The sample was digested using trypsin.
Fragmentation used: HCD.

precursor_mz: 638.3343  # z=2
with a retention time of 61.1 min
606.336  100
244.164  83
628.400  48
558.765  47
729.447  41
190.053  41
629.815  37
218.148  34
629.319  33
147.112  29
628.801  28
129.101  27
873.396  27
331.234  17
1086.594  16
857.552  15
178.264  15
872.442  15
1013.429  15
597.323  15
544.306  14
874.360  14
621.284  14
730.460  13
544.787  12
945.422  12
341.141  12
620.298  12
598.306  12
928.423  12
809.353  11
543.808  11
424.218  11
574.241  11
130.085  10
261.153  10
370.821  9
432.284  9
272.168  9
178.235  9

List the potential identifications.
1. [Acetyl]-M[Oxidation]DNKTPVTLAK (0.99)

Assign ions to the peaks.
[(606.336, "parent-CH4SO++"), (628.400, "y(6)"), (729.447, "y(7)"), (190.053, "b(1)"), (629.815, "parent-NH3++"), (218.148, "y(2)"), (629.319, "parent-H2O++"), (147.112, "y(1)"), (129.101, "y(1)-H2O"), (331.234, "y(3)"), (1086.594, "y(10)"), (857.552, "y(8)"), (544.306, "y(10)++ iso1"), (945.422, "b(8)"), (928.423, "b(8)-NH3"), (543.808, "y(10)++"), (130.085, "y(1)-NH3"), (432.284, "y(4)")]

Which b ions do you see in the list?
b1 and b8.